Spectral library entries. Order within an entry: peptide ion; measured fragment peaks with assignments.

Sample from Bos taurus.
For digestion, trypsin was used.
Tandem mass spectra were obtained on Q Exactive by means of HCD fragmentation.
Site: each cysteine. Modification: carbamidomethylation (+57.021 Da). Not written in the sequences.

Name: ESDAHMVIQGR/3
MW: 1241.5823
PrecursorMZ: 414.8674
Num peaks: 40
147.11 33
157.10 17
175.12 35 y1
183.11 27
185.16 24
201.12 52
212.10 26
225.10 33
229.12 41
232.14 19 y2
240.10 18
244.17 23
300.18 27
303.99 14
341.22 44 int(VIQ)
343.17 14 y3-NH3
357.22 26
357.69 19
358.19 21
360.20 55 y3
371.20 27
399.70 17
408.21 33
433.20 22 b8-H2O++
441.71 17
458.24 24
473.29 33 y4
486.27 24
493.26 75
513.21 33
522.20 46 b5-H2O
542.80 61
572.36 14
599.35 82
653.23 36 b6-H2O
680.34 21
703.39 14 y6
714.38 100
752.30 25 b7-H2O
787.36 29
Probability correct: 99%

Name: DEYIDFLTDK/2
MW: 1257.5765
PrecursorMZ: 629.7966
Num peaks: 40
147.11 32 y1
173.13 16
175.12 28
177.10 17
187.07 21
200.14 24
201.12 26
204.10 23
204.13 23
216.11 28
216.13 71
217.08 39 a2
235.11 51
245.08 45 b2
249.16 20
263.10 23
282.15 18
303.97 15
304.01 16
363.19 24 y3
369.19 17
400.20 17
408.14 21 b3
463.75 38
546.32 23
623.35 17 y5
703.38 28
724.41 15
730.37 23
738.37 55 y6
822.44 39
851.46 45 y7
865.37 34
924.52 17
926.49 100
936.41 31
995.58 15
1014.53 36 y8
1015.51 17
1064.47 15
Probability correct: 99%

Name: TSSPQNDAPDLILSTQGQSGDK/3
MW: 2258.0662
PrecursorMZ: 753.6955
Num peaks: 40
144.08 31
147.11 51 y1
201.12 31 int(LS)
213.09 24 int(PD)
226.12 16 int(PQ)
249.16 18
262.14 26 y2
277.15 14
278.11 14
303.97 38
321.70 14
326.17 17 int(PDL)
356.18 18
394.72 24
406.20 23 y4
591.27 57 y6
620.29 19
630.30 22
668.36 14
677.99 17
702.31 15 y7-NH3
719.33 25 y7
744.37 28
744.86 14
745.36 20
801.34 28 b8
820.37 57 y8
821.40 16
833.58 16
893.38 19
904.42 17
907.41 100 y9
970.50 22
986.47 20
1013.42 51 b10
1020.49 61 y10
1109.47 20 b11-NH3
1126.50 44 b11
1160.61 16
1239.58 14 b12
Probability correct: 99%

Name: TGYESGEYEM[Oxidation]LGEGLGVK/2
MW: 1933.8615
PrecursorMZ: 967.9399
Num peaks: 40
147.11 39 y1
166.06 25
193.10 21
234.12 22
244.17 100
251.15 68
293.11 42 int(YE)
303.20 56 y3
303.98 42
322.14 75 b3
423.19 18 a4
451.18 36 b4
473.31 57 y5
538.21 20 b5
659.37 86 y7
706.28 19 b7-H2O
772.46 48 y8
855.50 25 y9-CH4SO
919.50 49 y9
920.49 19
930.41 19
950.42 20
959.44 19 prec-NH3++
978.43 20
984.53 25 y10-CH4SO
1023.47 27
1048.54 56 y10
1147.60 31 y11-CH4SO
1151.52 28
1211.60 92 y11
1316.59 21
1326.09 21
1326.58 29
1330.59 25
1333.66 34 y13-CH4SO
1340.64 19 y12
1397.67 64 y13
1420.70 39 y14-CH4SO
1484.69 79 y14
1613.74 22 y15
Probability correct: 99%